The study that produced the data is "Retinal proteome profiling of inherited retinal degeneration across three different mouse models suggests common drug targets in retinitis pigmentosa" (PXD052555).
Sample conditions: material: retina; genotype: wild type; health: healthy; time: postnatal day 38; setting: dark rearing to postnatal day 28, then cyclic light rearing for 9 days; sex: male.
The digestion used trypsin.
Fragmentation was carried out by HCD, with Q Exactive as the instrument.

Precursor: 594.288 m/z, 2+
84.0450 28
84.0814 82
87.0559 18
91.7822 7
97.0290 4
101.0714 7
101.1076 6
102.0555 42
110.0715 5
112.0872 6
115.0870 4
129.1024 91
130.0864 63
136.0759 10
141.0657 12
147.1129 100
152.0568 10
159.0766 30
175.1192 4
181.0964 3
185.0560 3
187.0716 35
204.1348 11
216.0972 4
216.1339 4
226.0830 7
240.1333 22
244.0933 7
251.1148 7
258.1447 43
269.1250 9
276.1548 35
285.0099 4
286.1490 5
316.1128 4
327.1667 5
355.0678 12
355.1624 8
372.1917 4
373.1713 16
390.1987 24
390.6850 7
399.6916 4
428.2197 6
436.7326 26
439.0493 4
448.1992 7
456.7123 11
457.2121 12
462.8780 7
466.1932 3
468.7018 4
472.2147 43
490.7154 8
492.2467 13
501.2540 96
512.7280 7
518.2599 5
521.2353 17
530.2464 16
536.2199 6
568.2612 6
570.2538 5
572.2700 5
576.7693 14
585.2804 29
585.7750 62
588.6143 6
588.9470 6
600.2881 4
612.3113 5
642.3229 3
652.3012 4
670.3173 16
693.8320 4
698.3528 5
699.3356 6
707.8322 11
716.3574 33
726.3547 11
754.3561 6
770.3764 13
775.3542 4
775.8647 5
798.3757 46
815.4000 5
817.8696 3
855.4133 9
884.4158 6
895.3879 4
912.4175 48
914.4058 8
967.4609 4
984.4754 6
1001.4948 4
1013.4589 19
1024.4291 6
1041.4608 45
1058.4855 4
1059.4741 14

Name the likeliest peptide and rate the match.
GEERPTQNEK
P(correct): 99%
Not ruled out: -

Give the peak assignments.
84.0450  immonium E-H2O
84.0814  immonium K-NH3
87.0559  immonium N
101.0714  immonium Q
101.1076  immonium K
102.0555  immonium E
112.0872  immonium R-NH3
129.1024  y1-H2O
130.0864  y1-NH3
147.1129  y1
159.0766  a2
187.0716  b2
216.0972  int. NE-CO
226.0830  int. NE-H2O
244.0933  int. NE
258.1447  y2-H2O
276.1548  y2
286.1490  int. ER
316.1128  b3
327.1667  int. PTQ
372.1917  y3-H2O
373.1713  y3-NH3
390.1987  y3
390.6850  b7-H2O²⁺
399.6916  b7²⁺
428.2197  y7-NH3²⁺
436.7326  y7²⁺
448.1992  b8-NH3²⁺
456.7123  b8²⁺
457.2121  b8²⁺+i
472.2147  b4
492.2467  y8-H2O²⁺
501.2540  y8²⁺
518.2599  y4
521.2353  b9²⁺
570.2538  int. PTQNE
585.2804  parent-H2O²⁺
585.7750  parent-NH3²⁺
642.3229  a6
652.3012  b6-H2O
670.3173  b6
698.3528  y6-H2O
699.3356  y6-NH3
716.3574  y6
770.3764  a7
798.3757  b7
895.3879  b8-NH3
912.4175  b8
984.4754  y8-NH3
1001.4948  y8
1013.4589  a9
1024.4291  b9-NH3
1041.4608  b9

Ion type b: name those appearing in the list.
b2, b3, b4, b6, b7, b8 and b9.